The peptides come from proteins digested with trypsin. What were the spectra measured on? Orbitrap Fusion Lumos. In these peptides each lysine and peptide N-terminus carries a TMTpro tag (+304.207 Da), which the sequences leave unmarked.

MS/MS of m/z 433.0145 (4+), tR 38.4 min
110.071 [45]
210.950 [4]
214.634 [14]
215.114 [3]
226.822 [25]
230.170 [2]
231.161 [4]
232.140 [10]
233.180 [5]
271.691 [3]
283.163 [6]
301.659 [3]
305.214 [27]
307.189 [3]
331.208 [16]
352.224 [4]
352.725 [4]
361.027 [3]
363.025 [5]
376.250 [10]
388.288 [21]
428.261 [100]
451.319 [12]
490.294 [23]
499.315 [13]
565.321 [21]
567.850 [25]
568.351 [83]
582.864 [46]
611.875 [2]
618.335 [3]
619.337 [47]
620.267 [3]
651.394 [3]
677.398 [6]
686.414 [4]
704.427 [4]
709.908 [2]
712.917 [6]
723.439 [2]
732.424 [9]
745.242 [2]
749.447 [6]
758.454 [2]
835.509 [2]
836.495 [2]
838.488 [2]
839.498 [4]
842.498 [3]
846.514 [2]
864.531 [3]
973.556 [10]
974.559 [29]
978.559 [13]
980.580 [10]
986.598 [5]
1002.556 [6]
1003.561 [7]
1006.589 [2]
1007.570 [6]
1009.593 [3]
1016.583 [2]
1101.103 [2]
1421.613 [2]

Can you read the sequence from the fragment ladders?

With m/z 433.0145 and charge 4+, the precursor has a neutral mass of 1728.029 Da.

y ions: C-terminus first, starting mass water plus a proton (19.018):
y2 232.140: +213.122 = possibly G + R, or N + V (order not shown)
y3 331.208: +99.068 = V
y4 428.261: +97.053 = P
y5 565.321: +137.060 = H
Delta mass, final y ion to intact peptide (MH+): 1163.72 = an unresolved gap

b-ion series, N-terminus onward, starting at 1.007 (a proton):
b1 376.250: +375.243 = A with the terminal +304.21
b2 490.294: +114.044 = N
b3 619.337: +129.043 = E
b4 732.424: +113.087 = L/I

Across the two ladders, b 732.424 to the complement of y 565.321: 432.30 = K(+304.21)

So far the sequence reads ANELKHPV[gap 213.122], with masses in place of the unread parts. L stands for leucine or isoleucine, which have the same mass.

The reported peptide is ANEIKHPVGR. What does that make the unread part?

The gap of 213.122 is GR, calculated 213.123.
The peptide's calculated mass is 1728.029 Da.

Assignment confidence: almost certain, 99%
Ion assignments:
* 110.071 = immonium H
* 214.634 = y4++
* 215.114 = y2-NH3+
* 232.140 = y2+
* 283.163 = y5++
* 305.214 = whole tag
* 331.208 = y3+
* 376.250 = b1+
* 428.261 = y4+
* 490.294 = b2+
* 499.315 = y6++
* 565.321 = y5+
* 582.864 = b5++
* 619.337 = b3+
* 651.394 = b6++
* 677.398 = y9++
* 704.427 = a4+
* 732.424 = b4+